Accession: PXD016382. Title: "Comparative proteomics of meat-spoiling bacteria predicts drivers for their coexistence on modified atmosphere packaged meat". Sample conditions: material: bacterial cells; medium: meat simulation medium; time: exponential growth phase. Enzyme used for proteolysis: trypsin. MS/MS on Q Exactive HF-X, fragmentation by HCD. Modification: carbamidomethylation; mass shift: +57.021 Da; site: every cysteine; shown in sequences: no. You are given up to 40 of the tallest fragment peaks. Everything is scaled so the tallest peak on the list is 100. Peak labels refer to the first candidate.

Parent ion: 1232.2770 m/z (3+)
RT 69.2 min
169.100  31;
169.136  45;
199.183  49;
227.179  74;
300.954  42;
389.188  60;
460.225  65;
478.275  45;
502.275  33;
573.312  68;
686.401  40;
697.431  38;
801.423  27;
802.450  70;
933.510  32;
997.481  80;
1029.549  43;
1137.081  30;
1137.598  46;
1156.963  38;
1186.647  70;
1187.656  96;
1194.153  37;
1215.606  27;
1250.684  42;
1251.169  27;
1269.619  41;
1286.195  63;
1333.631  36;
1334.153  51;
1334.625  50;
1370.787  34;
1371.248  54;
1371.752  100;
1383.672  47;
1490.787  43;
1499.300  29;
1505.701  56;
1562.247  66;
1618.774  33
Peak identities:
| m/z | ion |
|---|---|
| 997.481 | y18(2+) |
| 1333.631 | y24(2+) |
| 169.100 | b2 +AP |
| 460.225 | b4 +YQ |
| 573.312 | b5 +L |
| 686.401 | b6 +L |
| 801.423 | b7 +D |
| 1029.549 | b9 +EV |
| 1215.606 | b11 +EG |
Shortlist:
  APYQLLDEVEGLEMIPLAHIENCCGFGGTFSVK: 60%
  another sequence or form: 40%